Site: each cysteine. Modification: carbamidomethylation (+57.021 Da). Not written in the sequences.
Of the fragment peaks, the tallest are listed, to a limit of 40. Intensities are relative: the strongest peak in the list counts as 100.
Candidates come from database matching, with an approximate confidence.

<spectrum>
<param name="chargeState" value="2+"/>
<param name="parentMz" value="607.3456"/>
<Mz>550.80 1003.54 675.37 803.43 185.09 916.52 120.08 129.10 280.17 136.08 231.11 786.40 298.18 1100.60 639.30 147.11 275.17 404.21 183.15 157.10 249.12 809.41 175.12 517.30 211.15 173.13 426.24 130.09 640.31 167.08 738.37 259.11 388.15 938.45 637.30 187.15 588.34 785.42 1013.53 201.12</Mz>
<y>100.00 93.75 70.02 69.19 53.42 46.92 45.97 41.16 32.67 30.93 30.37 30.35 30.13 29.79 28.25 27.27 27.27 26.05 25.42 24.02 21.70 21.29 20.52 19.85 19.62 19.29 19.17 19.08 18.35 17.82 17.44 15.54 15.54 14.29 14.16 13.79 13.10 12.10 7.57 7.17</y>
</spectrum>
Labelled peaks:
147.11  y1
275.17  y3
404.21  y4
517.30  y5
588.34  y6
675.37  y7
803.43  y8
916.52  y9
1003.54  y10
1100.60  y11
550.80  y11++
211.15  b2
298.18  b3
129.10  y1-H2O
130.09  y1-NH3
201.12  y2-NH3
785.42  y8-H2O
786.40  y8-NH3
280.17  b3-H2O
183.15  a2
157.10  PS-CO internal
167.08  PS-H2O internal
185.09  PS internal
426.24  PSIQ internal
Interpretation: IPSIQSAIEGAK
Match confidence: near certain, 99%
Modifications: none
Elemental formula: C53H92N14O18
Theoretical neutral mass: 1212.6714 Da
Precursor mass error: +4.3 ppm
Explained intensity: 72%
Bond coverage: 10 of 11
Observed mass: 1212.677 Da
Order not shown by the fragments: G10-A11

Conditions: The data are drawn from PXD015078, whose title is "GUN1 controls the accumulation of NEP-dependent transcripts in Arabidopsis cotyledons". The origin of the sample is Arabidopsis thaliana. Sample conditions: strain: Col-0; genotype: wild type; material: seedlings (cotyledons); treatment: none (no lincomycin); time: 6 days after sowing; extract: soluble protein fraction. Proteins were subjected to digestion with trypsin. Run on Q Exactive.